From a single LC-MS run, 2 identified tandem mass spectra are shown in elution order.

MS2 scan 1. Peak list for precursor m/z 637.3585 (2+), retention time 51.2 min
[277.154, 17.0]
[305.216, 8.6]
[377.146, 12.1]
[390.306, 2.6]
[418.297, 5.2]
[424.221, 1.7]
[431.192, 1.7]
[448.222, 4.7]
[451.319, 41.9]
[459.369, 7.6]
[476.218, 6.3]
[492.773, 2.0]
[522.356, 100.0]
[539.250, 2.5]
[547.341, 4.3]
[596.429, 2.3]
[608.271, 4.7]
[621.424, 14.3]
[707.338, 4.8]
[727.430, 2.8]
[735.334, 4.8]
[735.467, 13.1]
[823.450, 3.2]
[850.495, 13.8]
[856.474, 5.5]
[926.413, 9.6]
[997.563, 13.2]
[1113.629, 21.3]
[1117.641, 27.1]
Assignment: YIFDNVAK[TMTpro] (confident, 99%)
Calculated mass: 1272.7039 Da
Peak assignments: 451.32 [y1 +K[TMTpro]]; 522.36 [y2 +A]; 621.42 [y3 +V]; 735.47 [y4 +N]; 850.50 [y5 +D]; 997.56 [y6 +F]; 277.15 [b2 +YI]; 424.22 [b3 +F]; 539.25 [b4 +D]; 735.33 [b6-NH3]; 377.15 [internal FDN]; 305.22 [whole tag]

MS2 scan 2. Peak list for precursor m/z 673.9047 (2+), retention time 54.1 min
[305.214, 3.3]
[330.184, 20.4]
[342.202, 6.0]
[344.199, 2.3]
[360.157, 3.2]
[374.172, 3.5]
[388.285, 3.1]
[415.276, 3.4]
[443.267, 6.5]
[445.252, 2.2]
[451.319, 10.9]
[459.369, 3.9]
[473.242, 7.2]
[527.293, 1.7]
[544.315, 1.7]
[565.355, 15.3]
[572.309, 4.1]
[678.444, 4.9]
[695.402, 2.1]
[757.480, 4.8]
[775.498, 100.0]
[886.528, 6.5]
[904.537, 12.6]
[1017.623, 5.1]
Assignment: MVVLEPLNK[TMTpro] (confident, 99%)
Calculated mass: 1345.7964 Da
Peak assignments: 451.32 [y1 +K[TMTpro]]; 565.36 [y2 +N]; 678.44 [y3 +L]; 775.50 [y4 +P]; 904.54 [y5 +E]; 1017.62 [y6 +L]; 330.18 [b3 +MVV]; 443.27 [b4 +L]; 572.31 [b5 +E]; 886.53 [y5-H2O]; 544.32 [a5]; 342.20 [internal VLE]; 305.21 [whole tag]

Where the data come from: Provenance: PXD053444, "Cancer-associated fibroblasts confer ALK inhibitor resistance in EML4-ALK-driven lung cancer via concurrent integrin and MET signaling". Organism: Homo sapiens. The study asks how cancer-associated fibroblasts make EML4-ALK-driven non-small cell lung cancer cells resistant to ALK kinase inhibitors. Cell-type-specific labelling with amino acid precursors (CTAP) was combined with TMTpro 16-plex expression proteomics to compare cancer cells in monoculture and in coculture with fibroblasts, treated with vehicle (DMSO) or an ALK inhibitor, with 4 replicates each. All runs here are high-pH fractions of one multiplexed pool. Sample details: run type: fraction series; extract: whole proteome (no phospho-enrichment); tmt channels: vehicle (DMSO) or ALK inhibitor (AL1), monoculture or coculture with fibroblasts, 4 replicates each; fraction: 15. The digesting enzyme was trypsin. Note that the instrument was Q Exactive.